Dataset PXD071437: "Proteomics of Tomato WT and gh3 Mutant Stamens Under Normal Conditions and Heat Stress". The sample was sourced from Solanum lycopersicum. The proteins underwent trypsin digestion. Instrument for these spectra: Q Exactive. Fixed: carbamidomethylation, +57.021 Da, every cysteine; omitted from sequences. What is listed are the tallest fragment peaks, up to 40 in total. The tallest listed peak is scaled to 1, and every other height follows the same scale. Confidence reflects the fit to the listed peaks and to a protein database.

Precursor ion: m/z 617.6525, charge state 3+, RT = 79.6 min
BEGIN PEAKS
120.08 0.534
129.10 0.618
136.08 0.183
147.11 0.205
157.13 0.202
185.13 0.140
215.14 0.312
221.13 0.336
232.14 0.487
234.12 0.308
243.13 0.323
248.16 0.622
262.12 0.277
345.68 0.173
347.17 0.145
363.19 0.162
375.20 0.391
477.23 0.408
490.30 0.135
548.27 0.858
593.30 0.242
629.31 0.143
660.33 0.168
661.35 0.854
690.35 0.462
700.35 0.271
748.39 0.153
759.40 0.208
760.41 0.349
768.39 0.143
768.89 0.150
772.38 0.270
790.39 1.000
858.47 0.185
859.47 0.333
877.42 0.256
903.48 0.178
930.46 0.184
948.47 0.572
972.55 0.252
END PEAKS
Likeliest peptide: TFKIEEEAIELANDTK - very strong
Chemical formula: C81H131N19O30; Precursor mass error: +2.6 ppm; Intensity explained: 63%; Backbone bonds with an ion: 11 of 15; Species: Solanum lycopersicum; Measured neutral mass: 1849.936 Da; Residues whose order the peaks leave open: T1-I4
Fragment annotation:
* 120.08 = imm F
* 129.10 = y1-18
* 147.11 = y1
* 157.13 = int. AI-28
* 185.13 = int. AI
* 215.14 = int. IE-28
* 221.13 = a2
* 243.13 = int. IE
* 248.16 = y2
* 363.19 = y3
* 477.23 = y4
* 490.30 = b4
* 548.27 = y5
* 661.35 = y6
* 748.39 = b6
* 772.38 = y7-18
* 790.39 = y7
* 877.42 = b7
* 903.48 = y8
* 930.46 = b8-18
* 948.47 = b8